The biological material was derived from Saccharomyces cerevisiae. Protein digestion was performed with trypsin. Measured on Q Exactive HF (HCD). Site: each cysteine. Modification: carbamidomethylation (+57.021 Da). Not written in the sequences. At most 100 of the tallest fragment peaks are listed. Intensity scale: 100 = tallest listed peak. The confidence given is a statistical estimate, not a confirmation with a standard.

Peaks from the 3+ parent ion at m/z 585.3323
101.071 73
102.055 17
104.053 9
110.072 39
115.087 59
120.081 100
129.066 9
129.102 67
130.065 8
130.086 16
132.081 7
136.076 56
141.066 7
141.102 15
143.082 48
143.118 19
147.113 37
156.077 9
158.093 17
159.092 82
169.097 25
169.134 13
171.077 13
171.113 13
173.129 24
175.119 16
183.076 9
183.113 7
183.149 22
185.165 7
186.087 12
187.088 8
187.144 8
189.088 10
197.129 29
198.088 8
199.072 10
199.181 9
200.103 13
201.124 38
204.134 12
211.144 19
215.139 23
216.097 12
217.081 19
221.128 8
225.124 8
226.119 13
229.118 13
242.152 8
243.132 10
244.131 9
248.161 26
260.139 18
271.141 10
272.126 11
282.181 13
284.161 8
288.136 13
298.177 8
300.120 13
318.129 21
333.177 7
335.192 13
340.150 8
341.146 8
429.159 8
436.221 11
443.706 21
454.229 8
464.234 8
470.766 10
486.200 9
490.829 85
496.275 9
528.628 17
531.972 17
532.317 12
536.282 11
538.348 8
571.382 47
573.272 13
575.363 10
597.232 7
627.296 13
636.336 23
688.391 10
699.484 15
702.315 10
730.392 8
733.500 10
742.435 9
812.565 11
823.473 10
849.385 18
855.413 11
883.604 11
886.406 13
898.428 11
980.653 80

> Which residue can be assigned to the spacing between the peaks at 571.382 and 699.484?
The separation is 128.102, consistent with lysine (K) at residue mass 128.095.

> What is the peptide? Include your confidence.
AAQSETWPAIKPLLTK - near certain, 99%

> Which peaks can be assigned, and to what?
147.113 y1, 248.161 y2, 571.382 y5, 699.484 y6, 812.565 y7, 883.604 y8, 980.653 y9, 490.829 y9 2+, 742.435 y13 2+, 143.082 b2, 271.141 b3, 129.102 y1-H2O, 130.086 y1-NH3, 575.363 y10-NH3 2+, 341.146 b4-NH3, 115.087 a2, 282.181 PAI internal, 300.120 SET-H2O internal, 318.129 SET internal, 101.071 Q immonium, 102.055 E immonium, 159.092 W immonium